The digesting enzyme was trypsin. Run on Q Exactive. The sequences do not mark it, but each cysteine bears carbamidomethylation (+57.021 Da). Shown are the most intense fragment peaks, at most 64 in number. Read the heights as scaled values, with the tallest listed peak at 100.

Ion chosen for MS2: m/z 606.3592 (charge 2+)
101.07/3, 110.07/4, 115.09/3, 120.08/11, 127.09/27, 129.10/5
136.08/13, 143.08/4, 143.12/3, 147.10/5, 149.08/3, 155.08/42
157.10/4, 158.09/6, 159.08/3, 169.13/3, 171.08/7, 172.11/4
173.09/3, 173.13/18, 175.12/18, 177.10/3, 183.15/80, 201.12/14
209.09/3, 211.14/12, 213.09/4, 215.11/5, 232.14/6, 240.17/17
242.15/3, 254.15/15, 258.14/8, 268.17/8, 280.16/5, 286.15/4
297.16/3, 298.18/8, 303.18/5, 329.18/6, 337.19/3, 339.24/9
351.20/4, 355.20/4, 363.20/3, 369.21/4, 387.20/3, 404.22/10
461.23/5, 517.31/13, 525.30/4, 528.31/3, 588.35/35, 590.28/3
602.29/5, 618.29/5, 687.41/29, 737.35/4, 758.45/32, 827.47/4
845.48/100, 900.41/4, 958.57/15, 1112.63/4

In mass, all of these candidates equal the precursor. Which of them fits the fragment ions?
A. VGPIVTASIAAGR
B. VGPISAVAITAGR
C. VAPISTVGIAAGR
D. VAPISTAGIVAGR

Answer: B

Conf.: 99%
Explained peaks: y_9 (845.48) | internal PI-CO (183.15) | internal GP (155.08) | y_6 (588.35) | y_8 (758.45) | y_7 (687.41) | internal GP-CO (127.09) | y_1 (175.12) | internal IS-CO (173.13) | b_3 (254.15) | y_10 (958.57) | internal IS (201.12) | y_5 (517.31) | internal PI (211.14) | y_4 (404.22) | internal SAV (258.14) | internal PIS (298.18) | internal GPI (268.17) | y_1-NH3 (158.09) | internal SAVA (329.18) | y_2 (232.14) | internal PIS-H2O (280.16) | a_2 (129.10) | y_2-NH3 (215.11) | y_3 (303.18) | internal PISA (369.21) | internal GPIS (355.20) | y_9-H2O (827.47) | y_3-NH3 (286.15) | b_6 (525.30) | y_12 (1112.63) | b_2 (157.10) | internal SA (159.08) | y_4-NH3 (387.20) | internal AVA (242.15) | internal TA (173.09) | y_11^2 (528.31)